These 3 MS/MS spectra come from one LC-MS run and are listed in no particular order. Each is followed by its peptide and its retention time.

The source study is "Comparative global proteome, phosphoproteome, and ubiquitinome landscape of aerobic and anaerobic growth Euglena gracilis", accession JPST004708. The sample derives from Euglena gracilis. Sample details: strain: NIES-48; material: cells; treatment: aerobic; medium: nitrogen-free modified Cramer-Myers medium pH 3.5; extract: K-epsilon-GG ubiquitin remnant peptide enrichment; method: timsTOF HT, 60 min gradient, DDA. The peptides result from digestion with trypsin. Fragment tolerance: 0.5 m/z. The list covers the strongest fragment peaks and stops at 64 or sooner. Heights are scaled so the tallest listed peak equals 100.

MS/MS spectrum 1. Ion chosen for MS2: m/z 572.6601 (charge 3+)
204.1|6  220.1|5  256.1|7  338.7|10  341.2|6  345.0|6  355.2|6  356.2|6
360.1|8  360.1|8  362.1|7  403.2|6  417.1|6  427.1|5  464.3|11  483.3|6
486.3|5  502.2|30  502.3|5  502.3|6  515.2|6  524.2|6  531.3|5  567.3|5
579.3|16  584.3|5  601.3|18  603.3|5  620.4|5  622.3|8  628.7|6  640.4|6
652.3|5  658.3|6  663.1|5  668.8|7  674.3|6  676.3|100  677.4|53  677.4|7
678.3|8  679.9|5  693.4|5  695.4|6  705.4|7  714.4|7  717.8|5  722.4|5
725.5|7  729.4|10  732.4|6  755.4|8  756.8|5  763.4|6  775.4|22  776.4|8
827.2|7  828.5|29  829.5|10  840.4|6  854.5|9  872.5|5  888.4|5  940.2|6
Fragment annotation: 204.1 y2+ | 338.7 y6++ | 464.3 y4+ | 502.2 b5+ | 579.3 y5+ | 601.3 b6+ | 658.3 y6-H2O+ | 676.3 y6+ | 677.4 y6+ isotope | 729.4 a8+ | 775.4 y7+ | 828.5 b9+ | 829.5 b9+ isotope | 888.4 y8+
Peptide: VAM[+15.9949]LAVVGALVPDFLGK, 99%
Elution time: 56.6 minutes

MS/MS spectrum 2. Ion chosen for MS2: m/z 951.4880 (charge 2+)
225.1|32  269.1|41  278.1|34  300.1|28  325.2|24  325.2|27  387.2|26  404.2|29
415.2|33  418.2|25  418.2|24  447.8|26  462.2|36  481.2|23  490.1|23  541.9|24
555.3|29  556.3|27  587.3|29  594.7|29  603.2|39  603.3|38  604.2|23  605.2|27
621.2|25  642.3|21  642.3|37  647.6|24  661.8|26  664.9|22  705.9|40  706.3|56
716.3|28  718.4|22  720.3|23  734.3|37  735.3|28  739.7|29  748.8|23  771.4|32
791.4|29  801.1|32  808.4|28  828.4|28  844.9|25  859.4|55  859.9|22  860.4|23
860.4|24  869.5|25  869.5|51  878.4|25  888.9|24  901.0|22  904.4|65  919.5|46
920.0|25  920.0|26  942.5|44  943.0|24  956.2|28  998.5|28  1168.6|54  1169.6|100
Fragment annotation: 418.2 y4+ | 462.2 a5+ | 490.1 b5+ | 555.3 y5+ | 603.2 b6-H2O+ | 621.2 b6+ | 642.3 y6+ | 706.3 a7+ | 716.3 b7-H2O+ | 734.3 b7+ | 791.4 b8+ | 859.4 y16++ | 869.5 y8+ | 878.4 b17++ | 904.4 b9+ | 942.5 parent-H2O++ | 998.5 y9+ | 1168.6 y11+
Peptide: LAM[+15.9949]SAMLGLEVQSHITGK, 90% or LAMSAM[+15.9949]LGLEVQSHITGK, 10%
The peaks do not settle the modification site.
Elution time: 37.1 minutes

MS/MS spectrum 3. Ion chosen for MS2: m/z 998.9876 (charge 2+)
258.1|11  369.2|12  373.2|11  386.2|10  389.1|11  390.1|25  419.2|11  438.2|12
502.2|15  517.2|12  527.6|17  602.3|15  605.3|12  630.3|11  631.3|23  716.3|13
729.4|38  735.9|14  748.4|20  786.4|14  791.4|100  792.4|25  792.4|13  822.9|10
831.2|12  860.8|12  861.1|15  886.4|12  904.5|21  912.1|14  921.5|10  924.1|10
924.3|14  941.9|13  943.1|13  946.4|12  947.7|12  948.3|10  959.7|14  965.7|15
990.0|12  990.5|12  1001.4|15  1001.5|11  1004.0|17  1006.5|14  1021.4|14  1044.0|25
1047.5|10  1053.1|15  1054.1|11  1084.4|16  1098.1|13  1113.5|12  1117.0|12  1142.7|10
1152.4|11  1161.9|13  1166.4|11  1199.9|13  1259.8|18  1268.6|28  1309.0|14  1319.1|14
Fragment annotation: 258.1 b2+ | 389.1 b3+ | 502.2 b4+ | 602.3 a6+ | 630.3 b6+ | 729.4 b7+ | 748.4 y13++ | 786.4 b8+ | 791.4 y6+ | 792.4 y6+ isotope | 886.4 y7-H2O+ | 904.5 y7+ | 946.4 b9+ | 990.0 parent-H2O++ | 1268.6 y10+
Peptide: WAMLGAVGC[+57.0215]FLPEYLNR, 98%
Elution time: 56.5 minutes